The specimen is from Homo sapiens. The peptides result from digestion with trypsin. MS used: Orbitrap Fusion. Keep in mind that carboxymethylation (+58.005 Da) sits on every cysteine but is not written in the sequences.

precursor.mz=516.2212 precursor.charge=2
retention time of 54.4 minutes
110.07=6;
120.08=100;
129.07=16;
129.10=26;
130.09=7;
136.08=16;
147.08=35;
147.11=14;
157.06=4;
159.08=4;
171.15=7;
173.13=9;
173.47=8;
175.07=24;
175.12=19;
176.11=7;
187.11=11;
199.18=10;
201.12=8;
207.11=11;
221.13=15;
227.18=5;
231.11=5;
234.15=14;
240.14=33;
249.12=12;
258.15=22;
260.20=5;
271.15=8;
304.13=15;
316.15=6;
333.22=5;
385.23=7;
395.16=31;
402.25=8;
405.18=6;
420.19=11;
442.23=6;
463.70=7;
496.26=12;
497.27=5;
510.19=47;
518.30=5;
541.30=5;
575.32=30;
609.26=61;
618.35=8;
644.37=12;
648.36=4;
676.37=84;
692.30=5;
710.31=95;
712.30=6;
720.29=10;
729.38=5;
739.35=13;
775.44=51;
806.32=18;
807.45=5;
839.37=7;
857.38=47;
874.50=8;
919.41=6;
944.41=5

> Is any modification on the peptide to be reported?
The answer is no.

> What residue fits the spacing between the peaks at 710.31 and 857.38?
With a residue mass of 147.07, phenylalanine (F) matches the gap of 147.07.

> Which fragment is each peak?
y1 at 147.11 | y2 at 234.15 | y3 at 395.16 | y4 at 510.19 | y5 at 609.26 | y6 at 710.31 | y7 at 857.38 | y8 at 944.41 | b2 at 175.07 | y1-H2O at 129.10 | y1-NH3 at 130.09 | y6-H2O at 692.30 | y7-H2O at 839.37 | y7-H2O++ at 420.19 | y8-H2O++ at 463.70 | b2-H2O at 157.06 | b3-H2O at 304.13 | b4-H2O at 405.18 | a2 at 147.08 | internal TV-CO at 173.13 | internal TV at 201.12 | internal FT-CO at 221.13 | internal FT-H2O at 231.11 | internal FT at 249.12 | internal TVD at 316.15 | immonium F at 120.08

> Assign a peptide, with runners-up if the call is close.
SSFTVDCSK
Confidence: secure, 99%
Other possibilities: nothing close
Another precursor seems to contribute: GTVVTGTLER (2+, m/z 516.79): b2 at 159.08 | y1 at 175.12 | b3 at 258.15 | y4 at 518.30 | y5 at 575.32 | y6 at 676.37 | y7 at 775.44 | y8 at 874.50